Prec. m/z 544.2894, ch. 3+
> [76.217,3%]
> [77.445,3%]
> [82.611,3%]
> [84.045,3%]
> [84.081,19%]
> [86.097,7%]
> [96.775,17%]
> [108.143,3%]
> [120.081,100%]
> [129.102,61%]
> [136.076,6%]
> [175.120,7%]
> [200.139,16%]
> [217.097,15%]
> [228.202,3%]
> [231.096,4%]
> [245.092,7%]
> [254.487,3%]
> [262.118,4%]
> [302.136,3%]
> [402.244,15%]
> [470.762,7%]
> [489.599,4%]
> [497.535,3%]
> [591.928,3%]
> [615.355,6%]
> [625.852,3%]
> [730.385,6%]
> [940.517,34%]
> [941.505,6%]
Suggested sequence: FNTEAKPLDNVNIR
Assignment confidence: probable
Theoretical neutral mass: 1629.8475 Da; Precursor mass error: -0.7 ppm; Cleavages seen: 6 of 13; Protein's organism: Bacillus subtilis; Neutral mass: 1629.846 Da; Residues whose order the peaks leave open: F1-N2, T3-K6, P7-L8, N10-V11, N12-I13
Fragment annotation: 175.120 y1, 402.244 y3, 615.355 y5, 730.385 y6, 940.517 y8, 470.762 y8^2+, 262.118 b2, 245.092 b2-NH3, 200.139 internal-AK, 231.096 internal-TE, 302.136 internal-TEA, 84.045 imm E-H2O, 84.081 imm K-NH3, 86.097 imm L/I, 120.081 imm F

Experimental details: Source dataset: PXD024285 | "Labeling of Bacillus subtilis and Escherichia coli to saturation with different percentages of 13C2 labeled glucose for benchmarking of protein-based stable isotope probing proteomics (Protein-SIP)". Species in the dataset: Escherichia coli and Bacillus subtilis subsp. subtilis 6051-HGW. The peptides come from proteins digested with trypsin. Note that the data were acquired on Q Exactive Plus with HCD fragmentation.